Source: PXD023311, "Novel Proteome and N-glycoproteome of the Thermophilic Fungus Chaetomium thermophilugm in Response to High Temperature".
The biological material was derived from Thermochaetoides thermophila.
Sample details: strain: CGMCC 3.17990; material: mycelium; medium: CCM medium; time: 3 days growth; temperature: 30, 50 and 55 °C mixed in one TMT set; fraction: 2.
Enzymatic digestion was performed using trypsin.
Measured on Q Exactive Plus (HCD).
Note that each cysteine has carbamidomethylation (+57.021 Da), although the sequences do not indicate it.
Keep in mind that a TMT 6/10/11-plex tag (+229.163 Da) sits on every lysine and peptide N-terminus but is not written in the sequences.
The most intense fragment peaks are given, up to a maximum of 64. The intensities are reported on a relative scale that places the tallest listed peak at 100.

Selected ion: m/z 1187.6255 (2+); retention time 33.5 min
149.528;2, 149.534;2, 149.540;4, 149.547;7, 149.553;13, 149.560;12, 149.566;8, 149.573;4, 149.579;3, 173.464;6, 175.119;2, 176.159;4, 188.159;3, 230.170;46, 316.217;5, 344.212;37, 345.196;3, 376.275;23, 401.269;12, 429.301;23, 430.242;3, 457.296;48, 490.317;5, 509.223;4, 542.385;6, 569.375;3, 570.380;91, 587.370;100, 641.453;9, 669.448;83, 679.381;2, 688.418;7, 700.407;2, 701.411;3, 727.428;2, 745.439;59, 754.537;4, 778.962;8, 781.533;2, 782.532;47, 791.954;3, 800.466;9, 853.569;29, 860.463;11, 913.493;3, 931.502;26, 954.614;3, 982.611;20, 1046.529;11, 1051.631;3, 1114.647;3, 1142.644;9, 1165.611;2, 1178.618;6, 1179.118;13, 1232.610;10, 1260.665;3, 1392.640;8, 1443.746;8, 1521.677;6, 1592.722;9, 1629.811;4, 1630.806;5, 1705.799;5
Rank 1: NILVLAECWDADGTPNK (confidence 99%)
Modifications: only the fixed ones; Elemental formula: C99[13C]8H170N24[15N]2O32S; Calculated monoisotopic mass: 2373.2404 Da; Mass error: -1.7 ppm; Intensity explained: 85%; Organism: Chaetomium thermophilum; Neutral mass: 2373.236 Da; Order not shown by the fragments: none
Fragment ions: cleaved tag at 230.170 | a1 at 316.217 | b1 at 344.212 | y1 at 376.275 | a2 at 429.301 | b2 at 457.296 | y2 at 490.317 | a3 at 542.385 | b3 at 570.380 | y3 at 587.370 | a4 at 641.453 | b4 at 669.448 | y4 at 688.418 | y5-18 at 727.428 | y5 at 745.439 | a5 at 754.537 | b5 at 782.532 | b6 at 853.569 | y6 at 860.463 | y7-18 at 913.493 | y7 at 931.502 | a7 at 954.614 | b7 at 982.611 | y8 at 1046.529 | a8 at 1114.647 | b8 at 1142.644 | p-18(2+) at 1178.618 | p-17(2+) at 1179.118 | y9 at 1232.610 | y10 at 1392.640 | b10 at 1443.746 | y11 at 1521.677 | y12 at 1592.722 | b12 at 1629.811 | b12 isotope at 1630.806 | y13 at 1705.799